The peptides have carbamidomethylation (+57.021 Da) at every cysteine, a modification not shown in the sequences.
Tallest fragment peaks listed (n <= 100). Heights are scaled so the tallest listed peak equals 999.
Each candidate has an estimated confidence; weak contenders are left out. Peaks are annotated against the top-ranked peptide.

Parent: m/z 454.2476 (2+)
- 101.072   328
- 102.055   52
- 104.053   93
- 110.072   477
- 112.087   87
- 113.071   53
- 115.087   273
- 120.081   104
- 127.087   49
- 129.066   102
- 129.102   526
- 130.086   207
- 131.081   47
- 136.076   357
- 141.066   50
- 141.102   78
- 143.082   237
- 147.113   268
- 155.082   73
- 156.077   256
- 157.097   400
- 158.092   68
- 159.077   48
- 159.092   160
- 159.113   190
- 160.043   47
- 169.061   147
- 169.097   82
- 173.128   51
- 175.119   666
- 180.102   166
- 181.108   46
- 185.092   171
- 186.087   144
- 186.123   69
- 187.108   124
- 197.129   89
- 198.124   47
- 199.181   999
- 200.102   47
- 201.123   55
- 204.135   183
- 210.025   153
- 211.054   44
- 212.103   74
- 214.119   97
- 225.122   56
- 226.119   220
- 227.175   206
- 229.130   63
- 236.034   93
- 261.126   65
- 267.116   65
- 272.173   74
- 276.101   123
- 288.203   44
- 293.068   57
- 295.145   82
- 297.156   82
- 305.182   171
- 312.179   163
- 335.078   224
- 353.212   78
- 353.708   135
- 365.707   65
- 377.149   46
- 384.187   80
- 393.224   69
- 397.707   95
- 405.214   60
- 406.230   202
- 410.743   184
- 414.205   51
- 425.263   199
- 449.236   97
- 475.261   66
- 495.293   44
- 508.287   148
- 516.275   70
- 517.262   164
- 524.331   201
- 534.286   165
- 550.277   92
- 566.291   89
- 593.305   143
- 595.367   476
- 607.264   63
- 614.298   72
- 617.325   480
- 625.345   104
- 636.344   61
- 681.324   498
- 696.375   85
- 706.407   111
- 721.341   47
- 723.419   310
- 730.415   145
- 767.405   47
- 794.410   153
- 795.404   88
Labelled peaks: 147.113 -> y(1) +K; 204.135 -> y(2) +G; 305.182 -> y(3) +T; 406.230 -> y(4) +T; 534.286 -> y(5) +Q; 681.324 -> y(6) +M[Oxidation]; 794.410 -> y(7) +L; 397.707 -> y(7)++; 227.175 -> b(2) +LL; 129.102 -> y(1)-H2O; 130.086 -> y(1)-NH3; 186.123 -> y(2)-H2O; 187.108 -> y(2)-NH3; 516.275 -> y(5)-H2O; 517.262 -> y(5)-NH3; 617.325 -> y(6)-CH4SO; 730.415 -> y(7)-CH4SO; 365.707 -> y(7)-CH4SO++; 199.181 -> a(2); 377.149 -> internal-M[Oxidation]QT; 101.072 -> imm(Q); 104.053 -> imm(M)
Peptide matches: {"LLM[Oxidation]QTTGK": 0.90}
PTMs: oxidation on M3
Chemical formula: C38H70N10O13S
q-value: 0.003
Likely co-fragmented peptide: SPQAVIHR (2+, m/z 454.26): 175.119 -> y(1); 185.092 -> b(2); 312.179 -> y(2); 384.187 -> b(4); 425.263 -> y(3); 524.331 -> y(4); 595.367 -> y(5)

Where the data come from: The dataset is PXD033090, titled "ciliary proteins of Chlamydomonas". Taxon: Chlamydomonas reinhardtii. Sample details: strain: 21gr (CC-1690, mt+); genotype: wild type; material: cilia. Protease used: trypsin. Peptides were fragmented with HCD and the spectra were recorded on Q Exactive HF.